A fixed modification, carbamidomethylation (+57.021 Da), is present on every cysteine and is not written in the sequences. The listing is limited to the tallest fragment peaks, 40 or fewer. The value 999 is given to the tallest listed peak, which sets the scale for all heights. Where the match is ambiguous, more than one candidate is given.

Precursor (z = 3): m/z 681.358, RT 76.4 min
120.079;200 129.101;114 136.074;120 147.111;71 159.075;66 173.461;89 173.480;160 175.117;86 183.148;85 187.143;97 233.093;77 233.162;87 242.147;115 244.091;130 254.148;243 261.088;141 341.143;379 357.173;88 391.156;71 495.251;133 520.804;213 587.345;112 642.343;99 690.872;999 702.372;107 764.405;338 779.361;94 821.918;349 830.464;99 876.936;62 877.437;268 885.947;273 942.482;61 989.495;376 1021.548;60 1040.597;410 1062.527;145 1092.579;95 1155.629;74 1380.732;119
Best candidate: GTIQDFPGADPLKDAEVLR
Match confidence: 0.99
Modifications: none; Explained intensity: 72%; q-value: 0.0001; Neutral mass: 2041.052 Da
Annotation:
| m/z | ion |
|---|---|
| 175.117 | y1 |
| 587.345 | y5 |
| 702.372 | y6 |
| 830.464 | y7 |
| 1040.597 | y9 |
| 520.804 | y9++ |
| 1155.629 | y10 |
| 642.343 | y12++ |
| 1380.732 | y13 |
| 690.872 | y13++ |
| 764.405 | y14++ |
| 821.918 | y15++ |
| 885.947 | y16++ |
| 942.482 | y17++ |
| 159.075 | b2 |
| 876.936 | y16-H2O++ |
| 877.437 | y16-NH3++ |
| 254.148 | b3-H2O |
| 242.147 | IQ internal |
| 244.091 | QD internal |
| 341.143 | PGAD internal |
| 357.173 | IQD internal |
| 391.156 | QDF internal |
| 120.079 | imm F |

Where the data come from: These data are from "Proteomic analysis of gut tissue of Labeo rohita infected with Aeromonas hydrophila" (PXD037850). The sample was sourced from Labeo rohita. SDS lysis, FASP trypsin digestion, C18 tip cleanup; 1 ug peptides on Easy-nLC 1200 with Orbitrap Fusion, 120 min gradient, DDA, label-free quantification. The sample: material: intestine tissue; treatment: vehicle (PBS injection); time: 48 hours post infection. The digest was prepared with trypsin. The mass spectrometer used was Orbitrap Fusion, with HCD as the fragmentation method.